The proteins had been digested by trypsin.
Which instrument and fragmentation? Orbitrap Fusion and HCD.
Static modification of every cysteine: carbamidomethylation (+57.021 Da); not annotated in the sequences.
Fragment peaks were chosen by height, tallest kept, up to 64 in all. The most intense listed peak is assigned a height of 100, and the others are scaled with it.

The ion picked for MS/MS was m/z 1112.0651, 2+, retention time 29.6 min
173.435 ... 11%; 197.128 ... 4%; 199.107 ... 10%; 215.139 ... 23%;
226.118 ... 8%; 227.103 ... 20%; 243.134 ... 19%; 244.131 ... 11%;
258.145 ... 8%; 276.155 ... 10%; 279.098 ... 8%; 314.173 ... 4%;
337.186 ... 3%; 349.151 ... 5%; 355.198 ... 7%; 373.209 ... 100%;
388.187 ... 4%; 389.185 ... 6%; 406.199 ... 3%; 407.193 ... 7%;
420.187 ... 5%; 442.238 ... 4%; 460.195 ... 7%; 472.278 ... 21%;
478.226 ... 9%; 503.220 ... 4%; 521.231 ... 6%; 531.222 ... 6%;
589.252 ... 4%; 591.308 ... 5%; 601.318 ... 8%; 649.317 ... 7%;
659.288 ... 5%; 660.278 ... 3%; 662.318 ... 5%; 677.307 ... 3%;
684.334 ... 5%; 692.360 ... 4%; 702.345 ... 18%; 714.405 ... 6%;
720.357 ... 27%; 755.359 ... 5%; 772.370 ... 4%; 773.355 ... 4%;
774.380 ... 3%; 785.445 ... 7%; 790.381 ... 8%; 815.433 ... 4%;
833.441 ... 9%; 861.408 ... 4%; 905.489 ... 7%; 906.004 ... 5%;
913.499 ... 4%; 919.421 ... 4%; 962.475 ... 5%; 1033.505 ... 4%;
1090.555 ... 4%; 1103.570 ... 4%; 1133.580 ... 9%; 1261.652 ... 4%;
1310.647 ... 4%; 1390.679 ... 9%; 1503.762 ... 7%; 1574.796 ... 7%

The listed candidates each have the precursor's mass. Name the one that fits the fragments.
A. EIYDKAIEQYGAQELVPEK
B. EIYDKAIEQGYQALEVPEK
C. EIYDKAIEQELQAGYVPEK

B; EIYDKAIEQGYQALEVPEK.

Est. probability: 0.99
Assigned peaks:
197.128,int VP
199.107,int PE-CO
215.139,a2+
227.103,int PE
243.134,b2+
244.131,int DK
258.145,y2-H2O+
276.155,y2+
279.098,int YD
314.173,int AIE
349.151,int QGY
355.198,y3-H2O+
373.209,y3+
388.187,b3-H2O+
406.199,b3+
407.193,int YDK
420.187,int GYQA
472.278,y4+
503.220,b4-H2O+
521.231,b4+
601.318,y5+
649.317,b5+
692.360,a6+
702.345,b6-H2O+
714.405,y6+
720.357,b6+
755.359,b13++
785.445,y7+
815.433,b7-H2O+
833.441,b7+
913.499,y8+
962.475,b8+
1090.555,b9+
1103.570,precursor-NH3++
1133.580,y10+
1261.652,y11+
1310.647,b11+
1390.679,y12+
1503.762,y13+
1574.796,y14+